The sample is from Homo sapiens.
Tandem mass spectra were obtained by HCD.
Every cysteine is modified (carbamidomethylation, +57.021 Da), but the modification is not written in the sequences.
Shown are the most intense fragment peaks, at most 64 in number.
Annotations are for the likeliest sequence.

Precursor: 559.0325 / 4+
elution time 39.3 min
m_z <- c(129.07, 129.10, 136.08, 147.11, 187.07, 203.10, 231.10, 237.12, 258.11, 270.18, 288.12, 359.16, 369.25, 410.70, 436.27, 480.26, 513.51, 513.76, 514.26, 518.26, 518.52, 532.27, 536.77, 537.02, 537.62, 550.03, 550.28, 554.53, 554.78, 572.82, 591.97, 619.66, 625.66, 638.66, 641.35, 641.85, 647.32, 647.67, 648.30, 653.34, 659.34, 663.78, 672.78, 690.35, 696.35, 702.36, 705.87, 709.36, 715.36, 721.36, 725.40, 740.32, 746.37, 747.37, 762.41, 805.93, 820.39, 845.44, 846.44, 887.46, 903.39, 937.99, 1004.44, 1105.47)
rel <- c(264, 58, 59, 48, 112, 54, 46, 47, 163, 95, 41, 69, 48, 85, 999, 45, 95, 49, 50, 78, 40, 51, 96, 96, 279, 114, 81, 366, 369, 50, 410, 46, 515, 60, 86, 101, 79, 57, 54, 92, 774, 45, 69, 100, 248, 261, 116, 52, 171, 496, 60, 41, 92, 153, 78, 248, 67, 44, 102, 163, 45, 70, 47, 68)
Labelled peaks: 129.07 [b2], 129.10 [y1-18], 136.08 [Imm-Y], 147.11 [y1], 187.07 [int. GE], 203.10 [int. TT], 231.10 [int. ET], 258.11 [b3], 288.12 [int. GET], 359.16 [b4], 436.27 [y7^2], 537.62 [y14^3], 554.53 [parent-18^4], 554.78 [parent-17^4], 572.82 [y10^2], 591.97 [y15^3], 625.66 [y16^3], 641.35 [y11^2], 641.85 [y11^2 iso1], 659.34 [y17^3], 672.78 [b13-18^2], 702.36 [y18^3], 705.87 [y12^2], 721.36 [y19^3], 762.41 [y13^2], 805.93 [y14^2], 887.46 [y15^2], 937.99 [y16^2]
Plausible peptides:
- AGETTYSLEHASDLRVEVQK, probability 99%
Precursor mass error: -0.6 ppm
Intensity explained: 70%
Cleavages seen: 12 of 19
Protein's organism: Homo sapiens
Observed mass: 2232.101 Da